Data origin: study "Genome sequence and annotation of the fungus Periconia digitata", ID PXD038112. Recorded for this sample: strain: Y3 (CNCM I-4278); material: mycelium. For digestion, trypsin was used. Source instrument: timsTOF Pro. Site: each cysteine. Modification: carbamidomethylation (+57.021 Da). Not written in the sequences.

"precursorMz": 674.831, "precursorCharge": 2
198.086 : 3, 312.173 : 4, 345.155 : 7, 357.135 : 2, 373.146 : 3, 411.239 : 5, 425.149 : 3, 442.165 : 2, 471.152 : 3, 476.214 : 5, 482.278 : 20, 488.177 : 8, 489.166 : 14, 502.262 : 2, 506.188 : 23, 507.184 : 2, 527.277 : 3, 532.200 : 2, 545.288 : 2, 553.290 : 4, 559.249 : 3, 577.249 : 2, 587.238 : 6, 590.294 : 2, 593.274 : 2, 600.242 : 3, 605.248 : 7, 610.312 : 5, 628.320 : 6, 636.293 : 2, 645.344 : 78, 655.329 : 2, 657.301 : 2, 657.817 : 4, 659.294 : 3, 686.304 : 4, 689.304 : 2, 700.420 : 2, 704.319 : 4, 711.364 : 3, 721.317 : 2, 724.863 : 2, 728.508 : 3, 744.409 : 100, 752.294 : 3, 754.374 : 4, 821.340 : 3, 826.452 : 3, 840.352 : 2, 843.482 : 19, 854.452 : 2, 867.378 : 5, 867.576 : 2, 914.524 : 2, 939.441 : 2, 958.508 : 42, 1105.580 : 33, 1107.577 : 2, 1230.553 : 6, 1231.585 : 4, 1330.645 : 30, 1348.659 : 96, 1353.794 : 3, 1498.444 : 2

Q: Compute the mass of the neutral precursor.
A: In daltons, 1347.647, from (m/z − 1.00728) × 2.

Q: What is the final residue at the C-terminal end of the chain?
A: Residue: arginine (R).

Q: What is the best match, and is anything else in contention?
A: ENFDVVYAVHR (0.99)

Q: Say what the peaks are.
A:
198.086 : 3 [none], 312.173 : 4 [y2], 345.155 : 7 [none], 357.135 : 2 [none], 373.146 : 3 [b3-H2O], 411.239 : 5 [y3], 425.149 : 3 [none], 442.165 : 2 [none], 471.152 : 3 [none], 476.214 : 5 [internal-NFDV], 482.278 : 20 [y4], 488.177 : 8 [b4-H2O], 489.166 : 14 [b4-NH3], 502.262 : 2 [none], 506.188 : 23 [b4], 507.184 : 2 [none], 527.277 : 3 [none], 532.200 : 2 [none], 545.288 : 2 [none], 553.290 : 4 [y9++], 559.249 : 3 [none], 577.249 : 2 [none], 587.238 : 6 [b5-H2O], 590.294 : 2 [none], 593.274 : 2 [none], 600.242 : 3 [none], 605.248 : 7 [b5], 610.312 : 5 [y10++], 628.320 : 6 [y5-NH3], 636.293 : 2 [none], 645.344 : 78 [y5], 655.329 : 2 [none], 657.301 : 2 [none], 657.817 : 4 [none], 659.294 : 3 [none], 686.304 : 4 [b6-H2O], 689.304 : 2 [none], 700.420 : 2 [none], 704.319 : 4 [b6], 711.364 : 3 [none], 721.317 : 2 [none], 724.863 : 2 [none], 728.508 : 3 [none], 744.409 : 100 [y6], 752.294 : 3 [none], 754.374 : 4 [none], 821.340 : 3 [none], 826.452 : 3 [y7-NH3], 840.352 : 2 [none], 843.482 : 19 [y7], 854.452 : 2 [none], 867.378 : 5 [b7], 867.576 : 2 [none], 914.524 : 2 [none], 939.441 : 2 [none], 958.508 : 42 [y8], 1105.580 : 33 [y9], 1107.577 : 2 [none], 1230.553 : 6 [none], 1231.585 : 4 [none], 1330.645 : 30 [none], 1348.659 : 96 [precursor], 1353.794 : 3 [none], 1498.444 : 2 [none]